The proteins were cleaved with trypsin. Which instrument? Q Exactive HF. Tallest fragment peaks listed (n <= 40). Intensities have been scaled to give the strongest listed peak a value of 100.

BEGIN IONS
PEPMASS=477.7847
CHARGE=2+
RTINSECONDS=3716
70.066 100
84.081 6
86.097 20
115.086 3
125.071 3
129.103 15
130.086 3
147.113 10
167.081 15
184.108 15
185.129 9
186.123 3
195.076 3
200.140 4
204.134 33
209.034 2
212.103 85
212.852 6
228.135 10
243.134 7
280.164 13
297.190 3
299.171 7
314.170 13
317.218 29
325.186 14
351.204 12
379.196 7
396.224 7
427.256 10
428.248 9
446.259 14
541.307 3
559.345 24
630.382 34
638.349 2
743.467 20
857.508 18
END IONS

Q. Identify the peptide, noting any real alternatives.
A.
- PNIALELGK | confident, 99%

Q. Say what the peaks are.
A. immonium P = 70.066; immonium K-NH3 = 84.081; immonium L/I = 86.097; y1-H2O = 129.103; y1-NH3 = 130.086; y1 = 147.113; a2 = 184.108; internal-IA = 185.129; y2-H2O = 186.123; b2-NH3 = 195.076; internal-NI-CO = 200.140; y2 = 204.134; b2 = 212.103; internal-NI = 228.135; internal-LE = 243.134; a3 = 297.190; internal-NIA = 299.171; internal-ALE = 314.170; y3 = 317.218; b3 = 325.186; b4-NH3 = 379.196; b4 = 396.224; internal-IALE = 427.256; y4-H2O = 428.248; y4 = 446.259; y5 = 559.345; y6 = 630.382; b6 = 638.349; y7 = 743.467; y8 = 857.508

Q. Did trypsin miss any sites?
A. It has none.